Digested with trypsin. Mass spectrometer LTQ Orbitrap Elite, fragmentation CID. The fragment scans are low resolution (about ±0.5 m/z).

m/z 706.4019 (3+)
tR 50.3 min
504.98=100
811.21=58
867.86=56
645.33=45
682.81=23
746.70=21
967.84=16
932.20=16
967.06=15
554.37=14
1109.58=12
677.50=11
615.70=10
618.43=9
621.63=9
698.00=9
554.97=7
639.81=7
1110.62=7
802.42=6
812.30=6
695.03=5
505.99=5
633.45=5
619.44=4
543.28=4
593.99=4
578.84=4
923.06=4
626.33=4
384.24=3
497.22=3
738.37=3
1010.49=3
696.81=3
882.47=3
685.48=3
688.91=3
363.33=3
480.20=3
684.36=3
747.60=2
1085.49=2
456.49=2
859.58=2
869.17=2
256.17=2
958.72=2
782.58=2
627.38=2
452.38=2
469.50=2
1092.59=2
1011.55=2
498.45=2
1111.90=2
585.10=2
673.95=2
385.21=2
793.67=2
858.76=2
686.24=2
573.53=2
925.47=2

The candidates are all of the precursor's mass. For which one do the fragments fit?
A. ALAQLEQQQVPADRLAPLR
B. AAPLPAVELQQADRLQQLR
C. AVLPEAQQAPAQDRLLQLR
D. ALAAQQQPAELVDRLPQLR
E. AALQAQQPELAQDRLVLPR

Final answer: A, ALAQLEQQQVPADRLAPLR. The b and y ion matches total 18 for A, 0 for B, 2 for C, 9 for D and 6 for E.

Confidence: 0.99
Peaks accounted for: 504.98 (y9^2) | 811.21 (y14^2) | 867.86 (y15^2) | 645.33 (y17^3) | 682.81 (y12^2 or y18^3) | 746.70 (y13^2) | 967.06 (y17^2) | 554.37 (y10^2) | 1109.58 (b10) | 615.70 (y16-18^3 or y16-17^3) | 618.43 (y11^2) | 621.63 (y16^3) | 1110.62 (b10+i) | 626.33 (b6) | 384.24 (b4) | 497.22 (b5) | 1010.49 (b9) | 696.81 (b13^2) | 882.47 (b8) | 363.33 (y6^2) | 480.20 (b5-17) | 256.17 (b3) | 627.38 (b6+i) | 1011.55 (b9+i)